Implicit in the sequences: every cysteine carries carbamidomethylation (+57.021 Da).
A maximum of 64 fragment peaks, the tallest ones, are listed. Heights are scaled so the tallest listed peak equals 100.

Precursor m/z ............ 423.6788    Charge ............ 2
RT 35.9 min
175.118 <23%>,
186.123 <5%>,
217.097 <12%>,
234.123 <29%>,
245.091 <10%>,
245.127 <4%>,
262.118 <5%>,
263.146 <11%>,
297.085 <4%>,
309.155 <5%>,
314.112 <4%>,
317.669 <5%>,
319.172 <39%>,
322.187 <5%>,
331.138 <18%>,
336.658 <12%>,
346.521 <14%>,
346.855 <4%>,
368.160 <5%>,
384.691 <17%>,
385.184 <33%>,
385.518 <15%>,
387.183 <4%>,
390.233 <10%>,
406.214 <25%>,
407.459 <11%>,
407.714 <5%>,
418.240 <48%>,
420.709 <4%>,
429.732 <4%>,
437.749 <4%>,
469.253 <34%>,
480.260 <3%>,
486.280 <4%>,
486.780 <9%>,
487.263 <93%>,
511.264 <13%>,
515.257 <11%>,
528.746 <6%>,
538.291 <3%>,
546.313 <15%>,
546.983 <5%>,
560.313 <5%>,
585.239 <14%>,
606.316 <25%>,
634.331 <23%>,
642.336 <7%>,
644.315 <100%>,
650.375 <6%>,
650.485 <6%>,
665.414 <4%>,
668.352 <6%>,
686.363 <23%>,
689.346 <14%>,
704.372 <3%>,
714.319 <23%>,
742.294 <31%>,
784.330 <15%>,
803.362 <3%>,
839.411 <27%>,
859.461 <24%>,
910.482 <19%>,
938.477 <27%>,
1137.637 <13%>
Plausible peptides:
  NFS[Phospho]VGSR, probability 99%
Calculated monoisotopic mass: 845.3433 Da
Precursor mass error: -0.3 ppm
Matched intensity: 31%
Bond coverage: 4 of 6
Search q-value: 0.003
Order not fixed by the main ion series: N1-F2, G5-S6
Fragment assignments: 175.118 is y(1) | 319.172 is y(3) | 418.240 is y(4) | 585.239 is y(5) | 262.118 is b(2) | 245.127 is y(2)-NH3 | 487.263 is y(5)-H3PO4 | 634.331 is y(6)-H3PO4 | 317.669 is y(6)-H3PO4^2+ | 245.091 is b(2)-NH3 | 331.138 is b(3)-H3PO4 | 234.123 is a(2)

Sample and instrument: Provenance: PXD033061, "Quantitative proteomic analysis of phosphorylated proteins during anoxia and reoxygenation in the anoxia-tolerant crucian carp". The sample under study is from Carassius carassius. Sample conditions: material: brain; extract: phosphopeptides (TiO2 enrichment). Protease: trypsin. Measured on Q Exactive.